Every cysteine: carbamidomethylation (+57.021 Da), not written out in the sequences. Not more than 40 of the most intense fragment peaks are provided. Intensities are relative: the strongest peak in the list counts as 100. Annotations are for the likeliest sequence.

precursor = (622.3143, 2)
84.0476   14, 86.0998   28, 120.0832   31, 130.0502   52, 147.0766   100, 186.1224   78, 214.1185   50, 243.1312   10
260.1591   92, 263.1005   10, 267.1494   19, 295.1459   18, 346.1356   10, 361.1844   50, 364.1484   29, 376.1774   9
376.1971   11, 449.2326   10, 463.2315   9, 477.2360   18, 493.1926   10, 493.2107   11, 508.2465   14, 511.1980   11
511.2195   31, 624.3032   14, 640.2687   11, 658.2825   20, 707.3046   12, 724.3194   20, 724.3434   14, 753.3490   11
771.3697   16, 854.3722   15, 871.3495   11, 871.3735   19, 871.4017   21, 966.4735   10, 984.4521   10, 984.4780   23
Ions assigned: immonium F = 120.0832; y1-NH3 = 130.0502; y1 = 147.0766; a2 = 186.1224; b2 = 214.1185; y2-NH3 = 243.1312; y2 = 260.1591; DF internal = 263.1005; FTD-H2O internal = 346.1356; b3 = 361.1844; FTD internal = 364.1484; b4 = 508.2465; FFTD internal = 511.2195; b6-NH3 = 707.3046; b6 = 724.3194; b7-NH3 = 854.3722; b7 = 871.4017; b8-H2O = 966.4735; b8 = 984.4780
Rank 1: NVFFTDFIIQ (0.99)
Error: -11.6 ppm
From protein: Flagellar protein FliL (fliL, A0AB37V1A8)
Location: 174-183
Protein's organism: Helicobacter pylori
Order not shown by the fragments: N1-V2, T5-D6

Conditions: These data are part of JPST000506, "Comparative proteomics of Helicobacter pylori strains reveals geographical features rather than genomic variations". Proteins were digested with trypsin.